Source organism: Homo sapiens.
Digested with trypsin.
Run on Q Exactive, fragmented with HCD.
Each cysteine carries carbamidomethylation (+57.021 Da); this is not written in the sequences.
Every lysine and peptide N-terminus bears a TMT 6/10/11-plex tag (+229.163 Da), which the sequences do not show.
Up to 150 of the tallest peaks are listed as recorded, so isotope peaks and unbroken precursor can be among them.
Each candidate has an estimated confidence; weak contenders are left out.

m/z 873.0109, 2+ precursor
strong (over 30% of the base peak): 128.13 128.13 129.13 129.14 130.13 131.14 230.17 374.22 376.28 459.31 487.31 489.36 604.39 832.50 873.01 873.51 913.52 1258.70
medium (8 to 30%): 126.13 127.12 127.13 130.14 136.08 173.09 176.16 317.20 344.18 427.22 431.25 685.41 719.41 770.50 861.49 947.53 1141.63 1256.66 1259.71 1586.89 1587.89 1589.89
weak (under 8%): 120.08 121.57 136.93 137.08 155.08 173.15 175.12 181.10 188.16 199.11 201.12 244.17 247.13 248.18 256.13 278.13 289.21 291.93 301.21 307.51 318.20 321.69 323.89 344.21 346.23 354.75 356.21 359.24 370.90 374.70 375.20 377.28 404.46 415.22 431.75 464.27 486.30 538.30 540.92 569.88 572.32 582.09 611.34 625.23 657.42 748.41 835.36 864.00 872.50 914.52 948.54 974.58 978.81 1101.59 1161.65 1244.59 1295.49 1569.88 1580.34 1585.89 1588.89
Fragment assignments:
376.28  y_1
489.36  y_2
604.39  y_3
719.41  y_4
832.50  y_5
947.53  y_6
1161.65  y_8
1258.70  y_9
317.20  b_1
374.22  b_2
487.31  b_3
685.41  b_5
913.52  b_7
1141.63  b_9
1256.66  b_10
572.32  y_8-H2O++
356.21  b_2-H2O
289.21  a_1
346.23  a_2
459.31  a_3
657.42  a_5
864.00  precursor-H2O++
873.01  precursor++
181.10  int(PT-H2O)
199.11  int(PT)
427.22  int(PTID)
230.17  cleaved tag
126.13  reporter
127.12  reporter
127.13  reporter
128.13  reporter
128.13  reporter
129.13  reporter
129.14  reporter
130.13  reporter
130.14  reporter
131.14  reporter
318.20  b_1 M+1
377.28  y_1 M+1
873.51  precursor++ M+1
914.52  b_7 M+1
1259.71  y_9 M+1
ID: SGLPTIDIDDLK
Reliability: high
Alternative assignments: none
Modified residues: only the fixed ones
Chemical formula: C72[13C]8H135N15[15N]2O25
Monoisotopic mass: 1744.0024 Da
Explained intensity: 79%
Bonds covered: 11 of 11
Organism: Homo sapiens
Specificity: one end was not made by the enzyme
Order not shown by the fragments: none